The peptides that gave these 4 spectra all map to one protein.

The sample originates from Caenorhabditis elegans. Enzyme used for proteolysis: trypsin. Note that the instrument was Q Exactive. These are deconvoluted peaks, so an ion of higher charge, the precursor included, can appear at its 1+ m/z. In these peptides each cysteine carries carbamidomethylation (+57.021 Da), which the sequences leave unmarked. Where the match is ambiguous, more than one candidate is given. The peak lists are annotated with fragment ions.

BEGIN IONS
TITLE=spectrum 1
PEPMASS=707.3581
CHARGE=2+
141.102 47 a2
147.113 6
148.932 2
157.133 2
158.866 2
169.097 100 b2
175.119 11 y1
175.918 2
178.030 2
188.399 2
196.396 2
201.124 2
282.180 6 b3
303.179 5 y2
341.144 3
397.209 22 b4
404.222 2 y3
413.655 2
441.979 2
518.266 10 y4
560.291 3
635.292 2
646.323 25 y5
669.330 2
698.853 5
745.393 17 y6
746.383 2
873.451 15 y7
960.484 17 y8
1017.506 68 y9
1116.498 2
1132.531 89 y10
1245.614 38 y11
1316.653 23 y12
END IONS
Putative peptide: PAIDGSQVQNTQR (near certain, 99%)

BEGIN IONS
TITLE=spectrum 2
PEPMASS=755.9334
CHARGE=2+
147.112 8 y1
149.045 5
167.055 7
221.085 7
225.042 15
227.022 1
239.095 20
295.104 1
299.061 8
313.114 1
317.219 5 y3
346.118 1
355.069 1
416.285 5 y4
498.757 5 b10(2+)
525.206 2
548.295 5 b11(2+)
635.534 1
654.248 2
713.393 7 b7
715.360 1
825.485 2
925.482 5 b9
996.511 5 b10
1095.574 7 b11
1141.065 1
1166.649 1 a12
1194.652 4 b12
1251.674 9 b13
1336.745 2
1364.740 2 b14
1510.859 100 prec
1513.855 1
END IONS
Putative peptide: SRGGILEPN(+0.98)AVVGIK (very likely, 95%)

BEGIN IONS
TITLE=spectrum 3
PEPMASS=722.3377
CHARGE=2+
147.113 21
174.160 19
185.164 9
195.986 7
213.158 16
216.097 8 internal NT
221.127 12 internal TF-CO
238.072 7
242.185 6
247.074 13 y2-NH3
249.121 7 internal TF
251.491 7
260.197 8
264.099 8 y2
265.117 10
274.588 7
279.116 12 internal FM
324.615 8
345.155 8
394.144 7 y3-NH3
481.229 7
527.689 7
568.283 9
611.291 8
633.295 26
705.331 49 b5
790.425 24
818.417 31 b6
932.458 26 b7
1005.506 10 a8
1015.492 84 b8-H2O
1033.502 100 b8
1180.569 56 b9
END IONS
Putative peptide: RYEQQLNTFMN (near certain, 99%)

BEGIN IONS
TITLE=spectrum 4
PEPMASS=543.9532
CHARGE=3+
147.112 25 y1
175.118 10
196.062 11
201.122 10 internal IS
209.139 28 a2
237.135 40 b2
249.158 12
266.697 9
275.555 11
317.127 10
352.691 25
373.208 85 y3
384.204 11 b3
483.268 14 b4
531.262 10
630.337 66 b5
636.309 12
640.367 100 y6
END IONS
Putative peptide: HVFVFISCPGLPEK (near certain, 99%)

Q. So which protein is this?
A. Acetyl-CoA carboxylase (pod-2, H2L0M0).